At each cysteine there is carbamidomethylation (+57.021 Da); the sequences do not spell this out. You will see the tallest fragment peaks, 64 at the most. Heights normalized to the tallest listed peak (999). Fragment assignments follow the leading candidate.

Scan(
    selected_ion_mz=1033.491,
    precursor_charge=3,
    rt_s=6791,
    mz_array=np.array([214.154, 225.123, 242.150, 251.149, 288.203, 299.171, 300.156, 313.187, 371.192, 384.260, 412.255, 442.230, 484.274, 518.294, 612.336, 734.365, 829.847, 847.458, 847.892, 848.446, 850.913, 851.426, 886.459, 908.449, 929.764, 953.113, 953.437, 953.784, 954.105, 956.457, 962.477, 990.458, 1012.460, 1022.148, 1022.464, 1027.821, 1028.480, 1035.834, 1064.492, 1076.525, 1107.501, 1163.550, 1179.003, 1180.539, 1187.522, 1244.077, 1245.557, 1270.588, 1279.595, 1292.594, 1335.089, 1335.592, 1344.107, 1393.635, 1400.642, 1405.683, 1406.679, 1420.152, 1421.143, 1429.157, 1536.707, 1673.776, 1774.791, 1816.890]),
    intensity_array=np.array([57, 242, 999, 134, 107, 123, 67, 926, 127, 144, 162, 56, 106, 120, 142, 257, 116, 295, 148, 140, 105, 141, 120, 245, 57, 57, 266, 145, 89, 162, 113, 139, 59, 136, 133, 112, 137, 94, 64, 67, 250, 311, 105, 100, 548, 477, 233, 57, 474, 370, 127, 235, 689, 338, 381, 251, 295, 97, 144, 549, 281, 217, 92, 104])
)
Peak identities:
m/z 214.154: a2
m/z 225.123: b2-NH3
m/z 242.150: b2
m/z 288.203: y2
m/z 299.171: internal QAV
m/z 300.156: internal AVE
m/z 313.187: b3
m/z 371.192: internal AVEA
m/z 384.260: a4
m/z 412.255: b4
m/z 518.294: y4
m/z 612.336: b6
m/z 734.365: y6
m/z 847.458: y7
m/z 953.113: y25³⁺
m/z 956.457: y16²⁺
m/z 962.477: y8
m/z 1027.821: precursor-NH3³⁺
m/z 1076.525: y9
m/z 1107.501: y19²⁺
m/z 1163.550: y10
m/z 1179.003: y20-NH3²⁺
m/z 1187.522: y20²⁺
m/z 1244.077: y21²⁺
m/z 1270.588: y22-H2O²⁺
m/z 1279.595: y22²⁺
m/z 1292.594: y11
m/z 1335.089: y23-H2O²⁺
m/z 1335.592: y23-NH3²⁺
m/z 1344.107: y23²⁺
m/z 1393.635: y24²⁺
m/z 1405.683: y12
m/z 1406.679: y12 M+1
m/z 1420.152: y25-H2O²⁺
m/z 1429.157: y25²⁺
m/z 1536.707: y13
m/z 1673.776: y14
Best hit: LQAVEALCSSQHTHMIESNDISEETIR
Estimated confidence: 99%
Alternative assignments: n/a
Mods: only the fixed ones
Calculated monoisotopic mass: 3097.4445 Da
Share of listed intensity explained: 73%
Bonds covered: 19 of 26
From protein: CAP-Gly domain-containing linker protein 2 (CLIP2, Q9UDT6)
Residues: 794-820
Species: Homo sapiens
Observed mass: 3097.451 Da
Residues whose order the peaks leave open: L1-Q2, S9-Q11, H12-T13, S22-E23, E24-T25, I26-R27

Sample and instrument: The biological material was derived from Homo sapiens. The sample: material: peripheral blood mononuclear cell nuclear extract; treatment: none (nuclear proteome); extract: nuclear extract, FASP digest; method: label-free, SAX fractionation; fraction: SAX pH 4. The digest was prepared with trypsin. How were the ions fragmented? By HCD.